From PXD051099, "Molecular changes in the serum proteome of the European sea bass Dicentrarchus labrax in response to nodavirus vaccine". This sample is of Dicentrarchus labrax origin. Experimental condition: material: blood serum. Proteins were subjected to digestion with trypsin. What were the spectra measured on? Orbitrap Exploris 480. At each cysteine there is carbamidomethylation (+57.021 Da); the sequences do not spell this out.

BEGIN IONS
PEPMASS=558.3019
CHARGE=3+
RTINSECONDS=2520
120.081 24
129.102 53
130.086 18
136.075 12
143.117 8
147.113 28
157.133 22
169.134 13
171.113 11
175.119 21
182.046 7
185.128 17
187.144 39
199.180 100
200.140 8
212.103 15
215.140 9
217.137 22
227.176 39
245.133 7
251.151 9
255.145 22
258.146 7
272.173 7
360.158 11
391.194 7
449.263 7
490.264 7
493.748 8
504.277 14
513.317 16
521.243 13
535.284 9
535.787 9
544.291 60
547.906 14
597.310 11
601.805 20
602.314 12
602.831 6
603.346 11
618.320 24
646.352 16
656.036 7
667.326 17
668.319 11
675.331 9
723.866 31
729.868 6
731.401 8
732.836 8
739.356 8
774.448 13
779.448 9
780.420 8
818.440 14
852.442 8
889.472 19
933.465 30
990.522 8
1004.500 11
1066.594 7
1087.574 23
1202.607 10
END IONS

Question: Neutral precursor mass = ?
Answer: 1671.884 Da = 3 × (m/z − 1.00728).

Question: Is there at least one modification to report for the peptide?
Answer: Yes, modified as follows: deamidation on N8.

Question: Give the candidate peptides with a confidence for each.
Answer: IIIMDPTN[Deamidated]KGVGGTQK
Estimated confidence: secure

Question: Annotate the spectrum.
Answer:
| m/z | ion |
|---|---|
| 129.10 | y1-18 |
| 130.09 | y1-17 |
| 147.11 | y1 |
| 199.18 | a2 |
| 217.14 | internal IM-28 |
| 227.18 | b2 |
| 245.13 | internal IM |
| 258.15 | y2-17 |
| 360.16 | internal IMD |
| 490.26 | y5 |
| 535.28 | y11-18^2 |
| 535.79 | y11-18^2+i |
| 544.29 | y11^2 |
| 601.81 | y12^2 |
| 646.35 | y7 |
| 667.33 | y13^2 |
| 723.87 | y14^2 |
| 774.45 | y8 |
| 889.47 | y9 |
| 990.52 | y10 |
| 1087.57 | y11 |
| 1202.61 | y12 |

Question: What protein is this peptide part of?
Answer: Complement C3 (LOC127354389, A0A8C4HN87), residues 927 to 942.

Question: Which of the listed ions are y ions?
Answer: y1, y5, y7, y8, y9, y10, y11, y12, y13 and y14.